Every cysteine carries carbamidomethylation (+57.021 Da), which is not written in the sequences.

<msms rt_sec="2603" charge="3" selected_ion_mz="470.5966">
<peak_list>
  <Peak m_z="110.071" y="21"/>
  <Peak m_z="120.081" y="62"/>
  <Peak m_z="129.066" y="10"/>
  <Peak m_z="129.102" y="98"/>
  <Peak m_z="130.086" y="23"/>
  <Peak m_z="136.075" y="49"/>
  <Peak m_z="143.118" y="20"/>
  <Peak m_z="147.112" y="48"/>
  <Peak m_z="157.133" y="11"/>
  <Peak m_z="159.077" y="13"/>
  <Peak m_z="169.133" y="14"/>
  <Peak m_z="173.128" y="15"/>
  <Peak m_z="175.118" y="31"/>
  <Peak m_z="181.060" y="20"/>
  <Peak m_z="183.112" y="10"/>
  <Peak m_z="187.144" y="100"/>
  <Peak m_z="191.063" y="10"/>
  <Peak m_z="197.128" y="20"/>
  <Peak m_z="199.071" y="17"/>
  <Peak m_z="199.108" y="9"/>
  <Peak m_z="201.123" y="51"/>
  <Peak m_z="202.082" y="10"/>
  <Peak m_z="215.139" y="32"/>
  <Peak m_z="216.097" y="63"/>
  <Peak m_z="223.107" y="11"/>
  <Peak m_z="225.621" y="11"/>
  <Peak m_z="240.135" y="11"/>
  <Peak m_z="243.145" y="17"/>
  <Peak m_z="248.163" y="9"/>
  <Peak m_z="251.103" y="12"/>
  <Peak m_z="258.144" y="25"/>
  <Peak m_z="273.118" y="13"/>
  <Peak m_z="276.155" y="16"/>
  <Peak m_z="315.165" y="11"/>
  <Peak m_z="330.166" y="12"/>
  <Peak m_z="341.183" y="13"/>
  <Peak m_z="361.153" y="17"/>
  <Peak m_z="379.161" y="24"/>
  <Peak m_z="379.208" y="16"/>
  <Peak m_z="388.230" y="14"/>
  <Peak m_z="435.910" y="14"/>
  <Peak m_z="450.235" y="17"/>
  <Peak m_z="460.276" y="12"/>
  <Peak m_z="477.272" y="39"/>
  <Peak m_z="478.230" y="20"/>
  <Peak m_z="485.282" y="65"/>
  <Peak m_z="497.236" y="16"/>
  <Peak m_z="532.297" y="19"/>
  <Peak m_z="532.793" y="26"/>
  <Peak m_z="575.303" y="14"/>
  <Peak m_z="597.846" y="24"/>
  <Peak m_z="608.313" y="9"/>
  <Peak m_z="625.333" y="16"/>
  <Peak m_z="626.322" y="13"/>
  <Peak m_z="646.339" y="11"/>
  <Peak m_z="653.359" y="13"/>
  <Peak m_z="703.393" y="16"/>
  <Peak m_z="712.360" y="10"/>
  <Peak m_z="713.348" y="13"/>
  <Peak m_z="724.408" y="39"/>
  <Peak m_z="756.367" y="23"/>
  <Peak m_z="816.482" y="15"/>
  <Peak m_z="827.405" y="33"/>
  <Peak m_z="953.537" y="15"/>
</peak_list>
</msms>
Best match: SQIQHLKDAIEK
ID confidence: 99%
Modified residues: none
Precursor mass error: +0.4 ppm
Share of listed intensity explained: 36%
Cleavages seen: 8 of 11
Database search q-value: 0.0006
Order not shown by the fragments: S1-Q2, I3-Q4, A9-I10
Peak labels: y1-H2O = 129.102, b2 = 216.097, y1 = 147.112, y8++ = 477.272, y9-NH3++ = 532.793, y2-H2O = 258.144, y10++ = 597.846, y1-NH3 = 130.086, imm(H) = 110.071, y9-H2O++ = 532.297, b2-NH3 = 199.071, internal IQH = 379.208, y2 = 276.155, y6 = 703.393, y7 = 816.482, y8 = 953.537, y5 = 575.303, y11-NH3++ = 653.359, y4 = 460.276, internal KDA = 315.165

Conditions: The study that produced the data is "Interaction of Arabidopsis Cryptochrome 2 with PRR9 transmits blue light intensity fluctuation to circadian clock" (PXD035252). Origin (species): Arabidopsis thaliana. Experimental condition: genotype: PRR9:PRR9-GFP transgenic; material: seedlings; treatment: blue light 40 µmol m-2 s-1; time: 5 h blue light from ZT0 (ZT5); medium: MS medium with 3% sucrose; extract: GFP-Trap immunoprecipitation of PRR9-GFP, on-bead trypsin digest. The proteins were cleaved with trypsin. These are HCD spectra acquired on Orbitrap Fusion Lumos.